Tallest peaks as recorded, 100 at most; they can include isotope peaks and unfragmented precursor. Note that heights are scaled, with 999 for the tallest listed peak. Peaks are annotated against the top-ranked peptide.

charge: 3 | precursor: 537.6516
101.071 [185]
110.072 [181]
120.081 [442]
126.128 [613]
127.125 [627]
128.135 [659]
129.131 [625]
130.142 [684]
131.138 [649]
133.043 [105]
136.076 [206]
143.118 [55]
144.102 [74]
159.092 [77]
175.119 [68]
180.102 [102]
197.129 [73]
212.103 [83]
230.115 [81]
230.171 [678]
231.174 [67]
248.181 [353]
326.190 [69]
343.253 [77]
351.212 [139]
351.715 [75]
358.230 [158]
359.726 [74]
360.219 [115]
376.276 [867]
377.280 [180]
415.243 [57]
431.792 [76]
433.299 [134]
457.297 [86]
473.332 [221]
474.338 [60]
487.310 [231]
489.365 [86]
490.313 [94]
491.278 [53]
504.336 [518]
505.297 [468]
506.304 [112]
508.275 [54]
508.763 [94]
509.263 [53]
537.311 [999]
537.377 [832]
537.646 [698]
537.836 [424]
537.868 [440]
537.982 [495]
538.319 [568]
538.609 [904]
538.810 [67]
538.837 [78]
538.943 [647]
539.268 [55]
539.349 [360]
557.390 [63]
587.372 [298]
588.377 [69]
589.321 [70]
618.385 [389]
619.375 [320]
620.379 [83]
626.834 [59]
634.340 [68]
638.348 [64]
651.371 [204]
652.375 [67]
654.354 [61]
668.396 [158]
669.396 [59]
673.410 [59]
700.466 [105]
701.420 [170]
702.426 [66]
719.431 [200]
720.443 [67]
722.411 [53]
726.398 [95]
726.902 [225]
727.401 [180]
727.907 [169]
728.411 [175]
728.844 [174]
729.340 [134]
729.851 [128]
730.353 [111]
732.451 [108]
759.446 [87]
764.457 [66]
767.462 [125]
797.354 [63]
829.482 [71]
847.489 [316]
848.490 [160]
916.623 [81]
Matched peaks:
m/z 376.276: y1+ +K[TMT6plex]
m/z 504.336: y2+ +Q
m/z 651.371: y3+ +M[Oxidation]
m/z 326.190: y3++
m/z 764.457: y4+ +L
m/z 358.230: b1+ +[TMT6plex]-Q
m/z 505.297: b2+ +F
m/z 618.385: b3+ +L
m/z 719.431: b4+ +T
m/z 847.489: b5+ +Q
m/z 487.310: y2-NH3+
m/z 587.372: y3-CH4SO+
m/z 634.340: y3-NH3+
m/z 701.420: b4-H2O+
m/z 829.482: b5-H2O+
m/z 101.071: Imm-Q
m/z 120.081: Imm-F
m/z 230.171: whole tag
m/z 126.128: reporter
m/z 127.125: reporter
m/z 128.135: reporter
m/z 129.131: reporter
m/z 130.142: reporter
m/z 131.138: reporter
m/z 231.174: whole tag isotope
m/z 377.280: y1+ isotope
m/z 506.304: b2+ isotope
m/z 588.377: y3-CH4SO+ isotope
m/z 652.375: y3+ isotope
m/z 702.426: b4-H2O+ isotope
m/z 848.490: b5+ isotope
Best candidate: [TMT6plex]-QFLTQLM[Oxidation]QK[TMT6plex]
Conf.: very strong, 99%
Also possible: none in contention
PTMs: a TMT 6/10/11-plex tag on the N-terminus, oxidation on M7 and a TMT 6/10/11-plex tag on K9
Formula: C67[13C]8H125N15[15N]2O19S
Precursor error: +3.9 ppm
Share of listed intensity explained: 44%
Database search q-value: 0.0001
Protein: Splicing factor 3A subunit 1 (Sf3a1, D3ZQM0)
Species: Rattus norvegicus
Neutral mass: 1609.933 Da
Stretches of unproven order: none

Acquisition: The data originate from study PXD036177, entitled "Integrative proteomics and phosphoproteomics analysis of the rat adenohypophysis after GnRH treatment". The sample was prepared from Rattus norvegicus. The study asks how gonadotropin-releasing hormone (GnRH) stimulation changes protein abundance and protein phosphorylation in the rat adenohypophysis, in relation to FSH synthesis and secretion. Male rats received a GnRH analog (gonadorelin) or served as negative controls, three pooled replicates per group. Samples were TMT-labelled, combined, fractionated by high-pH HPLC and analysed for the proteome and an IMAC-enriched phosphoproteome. Experimental condition: material: adenohypophysis; multiplexed conditions: negative control and GnRH (gonadorelin) treated. Proteolysis was carried out with trypsin. The mass spectrometer used was Q Exactive HF, with HCD as the fragmentation method.